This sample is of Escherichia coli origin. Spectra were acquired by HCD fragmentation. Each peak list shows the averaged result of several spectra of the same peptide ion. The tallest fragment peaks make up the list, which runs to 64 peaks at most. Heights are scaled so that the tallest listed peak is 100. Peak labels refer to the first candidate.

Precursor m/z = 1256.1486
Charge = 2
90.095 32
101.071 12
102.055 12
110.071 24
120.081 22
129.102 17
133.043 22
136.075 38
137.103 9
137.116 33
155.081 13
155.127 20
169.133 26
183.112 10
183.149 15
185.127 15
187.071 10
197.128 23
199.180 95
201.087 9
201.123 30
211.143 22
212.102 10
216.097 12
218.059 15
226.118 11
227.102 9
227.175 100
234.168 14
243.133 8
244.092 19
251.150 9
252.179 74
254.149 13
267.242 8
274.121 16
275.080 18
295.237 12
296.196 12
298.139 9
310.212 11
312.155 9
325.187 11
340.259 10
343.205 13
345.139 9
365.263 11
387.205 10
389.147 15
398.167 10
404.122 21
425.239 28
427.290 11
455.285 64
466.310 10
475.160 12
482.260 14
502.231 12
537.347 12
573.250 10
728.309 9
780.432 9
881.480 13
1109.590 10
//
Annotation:
227.18  b2
340.26  b3
455.29  b4
199.18  a2
427.29  a4
226.12  int(AGP)
244.09  int(GGE)
254.15  int(GPV)
275.08  int(C[Carbamidomethyl]GG)
310.21  int(PVI)
325.19  int(AGPV)
389.15  int(DIC[Carbamidomethyl])
404.12  int(C[Carbamidomethyl]GGE)
425.24  int(PVID)
502.23  int(IDIC[Carbamidomethyl])
102.06  imm(E)
133.04  imm(C(cam))
Leading candidate: LLIDIC[Carbamidomethyl]GGEAGPVIDITN[Deamidated]EATLPK[Deamidated] (about even, 60%)